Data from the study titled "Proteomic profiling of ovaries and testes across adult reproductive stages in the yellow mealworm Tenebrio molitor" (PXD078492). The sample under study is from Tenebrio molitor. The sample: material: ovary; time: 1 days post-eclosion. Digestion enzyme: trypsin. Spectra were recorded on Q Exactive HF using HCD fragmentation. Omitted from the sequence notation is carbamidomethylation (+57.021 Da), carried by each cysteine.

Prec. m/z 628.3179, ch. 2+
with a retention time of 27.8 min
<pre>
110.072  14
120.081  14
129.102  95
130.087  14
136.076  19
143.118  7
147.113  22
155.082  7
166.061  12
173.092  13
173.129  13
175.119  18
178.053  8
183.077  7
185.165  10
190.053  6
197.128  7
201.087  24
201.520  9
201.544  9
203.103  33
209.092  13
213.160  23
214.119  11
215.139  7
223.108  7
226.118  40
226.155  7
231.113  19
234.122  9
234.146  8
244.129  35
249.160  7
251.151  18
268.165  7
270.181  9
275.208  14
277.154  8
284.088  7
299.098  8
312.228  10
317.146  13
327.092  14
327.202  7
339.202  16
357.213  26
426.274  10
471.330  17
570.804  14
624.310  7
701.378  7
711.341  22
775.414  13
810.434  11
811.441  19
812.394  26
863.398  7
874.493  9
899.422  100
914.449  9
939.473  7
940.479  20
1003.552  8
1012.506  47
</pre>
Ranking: {"DKISTSFTNSR": "confident"}
PTMs: none | Elemental formula: C52H86N16O20 | Calculated monoisotopic mass: 1254.6204 Da | Explained intensity: 35% | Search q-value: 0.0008 | Species: Tenebrio molitor | Measured neutral mass: 1254.621 Da | Order not shown by the fragments: F7-S10
Peak labels: 120.081: Imm-F, 175.119: y1+, 226.118: b2-H2O+, 244.129: b2+, 339.202: b3-H2O+, 357.213: b3+, 570.804: y10++, 624.310: y5+, 711.341: y6+, 812.394: y7+, 899.422: y8+, 1012.506: y9+